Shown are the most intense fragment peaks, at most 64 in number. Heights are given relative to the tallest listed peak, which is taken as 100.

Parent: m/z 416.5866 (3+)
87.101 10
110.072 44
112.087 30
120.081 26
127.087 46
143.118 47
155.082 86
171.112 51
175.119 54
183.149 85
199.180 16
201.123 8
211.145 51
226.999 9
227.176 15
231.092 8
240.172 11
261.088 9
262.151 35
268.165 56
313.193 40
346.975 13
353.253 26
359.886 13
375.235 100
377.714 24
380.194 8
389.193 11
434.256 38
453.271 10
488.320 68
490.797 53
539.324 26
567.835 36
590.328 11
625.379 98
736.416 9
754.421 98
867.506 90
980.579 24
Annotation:
110.072  immonium H
112.087  immonium R-NH3
127.087  int GP-CO
143.118  a2
155.082  int GP
171.112  b2
175.119  y1
183.149  int PL-CO
199.180  int LL-CO
201.123  int LS
211.145  int PL
227.176  int LL
240.172  a3
262.151  y2
268.165  b3
313.193  y5^2+
359.886  y9^3+
375.235  y3
377.714  y6^2+
380.194  int LEH
434.256  y7^2+
453.271  int PLLE
488.320  y4
490.797  y8^2+
539.324  y9^2+
567.835  y10^2+
590.328  int PLLEH
625.379  y5
736.416  y6-H2O
754.421  y6
867.506  y7
Ranking: {"LGPLLEHILSR": "99%"}
Modifications: none; Theoretical neutral mass: 1246.7398 Da; Precursor error: -1.4 ppm; Backbone bonds with an ion: 10 of 10; Protein: Hsp33 protein (Pden_2573, A1B566); Organism: Paracoccus denitrificans; Neutral mass: 1246.738 Da

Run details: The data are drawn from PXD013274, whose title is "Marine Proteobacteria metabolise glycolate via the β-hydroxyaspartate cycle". Sample source (organism): Paracoccus denitrificans PD1222. The study asks how marine Proteobacteria assimilate glyoxylate derived from glycolate, and proposes the β-hydroxyaspartate cycle. The proteome of Paracoccus denitrificans grown on glycolate was compared with growth on succinate, with four replicate cultures per carbon source. Sample details: strain: PD1222; material: cells; time: mid-exponential phase; extract: SDS lysate, tryptic peptides (SP3). Protease used: trypsin. The data come from Q Exactive.